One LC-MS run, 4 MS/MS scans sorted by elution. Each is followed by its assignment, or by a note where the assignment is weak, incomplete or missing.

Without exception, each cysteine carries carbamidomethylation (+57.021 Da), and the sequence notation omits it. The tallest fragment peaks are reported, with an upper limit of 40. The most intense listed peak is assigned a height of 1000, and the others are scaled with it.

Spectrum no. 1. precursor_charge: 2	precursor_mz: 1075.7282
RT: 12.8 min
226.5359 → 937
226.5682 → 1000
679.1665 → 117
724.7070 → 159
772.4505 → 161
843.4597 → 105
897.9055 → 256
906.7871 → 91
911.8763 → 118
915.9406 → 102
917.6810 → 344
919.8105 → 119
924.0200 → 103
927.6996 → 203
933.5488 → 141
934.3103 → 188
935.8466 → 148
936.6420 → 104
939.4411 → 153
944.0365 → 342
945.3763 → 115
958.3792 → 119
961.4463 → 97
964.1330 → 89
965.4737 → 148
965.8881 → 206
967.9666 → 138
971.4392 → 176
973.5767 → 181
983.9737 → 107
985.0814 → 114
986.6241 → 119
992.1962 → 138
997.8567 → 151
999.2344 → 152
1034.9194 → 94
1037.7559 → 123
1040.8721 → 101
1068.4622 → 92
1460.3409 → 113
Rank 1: no reliable match
Measured neutral mass: 2149.442 Da

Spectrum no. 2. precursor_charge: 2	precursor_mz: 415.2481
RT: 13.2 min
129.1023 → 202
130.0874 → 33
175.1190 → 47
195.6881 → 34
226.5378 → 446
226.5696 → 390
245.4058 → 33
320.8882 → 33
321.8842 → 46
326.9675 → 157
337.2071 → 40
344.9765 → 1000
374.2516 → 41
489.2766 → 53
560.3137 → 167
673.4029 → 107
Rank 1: unassigned
Measured neutral mass: 828.482 Da

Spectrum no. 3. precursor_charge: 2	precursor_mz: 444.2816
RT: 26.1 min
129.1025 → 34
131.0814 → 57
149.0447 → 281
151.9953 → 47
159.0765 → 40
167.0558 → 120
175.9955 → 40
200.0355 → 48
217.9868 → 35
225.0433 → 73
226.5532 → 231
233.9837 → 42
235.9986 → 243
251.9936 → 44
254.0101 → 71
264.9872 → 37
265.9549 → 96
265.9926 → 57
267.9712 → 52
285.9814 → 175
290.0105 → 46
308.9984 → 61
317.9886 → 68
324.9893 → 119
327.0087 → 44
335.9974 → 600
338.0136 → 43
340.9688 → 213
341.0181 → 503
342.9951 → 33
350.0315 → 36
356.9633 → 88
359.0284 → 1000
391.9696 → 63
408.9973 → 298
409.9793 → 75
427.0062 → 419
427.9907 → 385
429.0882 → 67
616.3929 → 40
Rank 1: not identified
Measured neutral mass: 886.549 Da

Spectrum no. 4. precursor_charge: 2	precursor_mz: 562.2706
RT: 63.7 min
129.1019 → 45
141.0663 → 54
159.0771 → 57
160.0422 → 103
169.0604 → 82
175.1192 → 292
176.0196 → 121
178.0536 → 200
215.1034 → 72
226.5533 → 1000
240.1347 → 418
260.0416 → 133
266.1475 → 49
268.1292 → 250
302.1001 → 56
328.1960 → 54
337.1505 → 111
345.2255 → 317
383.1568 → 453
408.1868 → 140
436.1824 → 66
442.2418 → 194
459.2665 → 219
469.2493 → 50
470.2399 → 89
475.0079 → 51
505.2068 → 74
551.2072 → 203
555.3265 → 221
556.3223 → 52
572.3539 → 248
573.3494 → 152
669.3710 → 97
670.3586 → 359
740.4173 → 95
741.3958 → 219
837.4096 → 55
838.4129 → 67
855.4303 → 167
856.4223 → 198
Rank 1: no confident match
Measured neutral mass: 1122.527 Da

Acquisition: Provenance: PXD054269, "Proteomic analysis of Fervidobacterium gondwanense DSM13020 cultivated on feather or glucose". Organism: Fervidobacterium gondwanense DSM 13020. The study asks which enzymes thermophilic Fervidobacterium strains use to degrade feather keratin, comparing cells grown on chicken feather or glucose as sole carbon source. This dataset covers the non-keratinolytic strain F. gondwanense DSM 13020, used as a negative control, with both cellular proteome and exoproteome analysed by label-free shotgun proteomics. The sample: strain: DSM 13020; genome: CP126501. Proteins were subjected to digestion with trypsin. For these measurements the instrument was Orbitrap Exploris 480.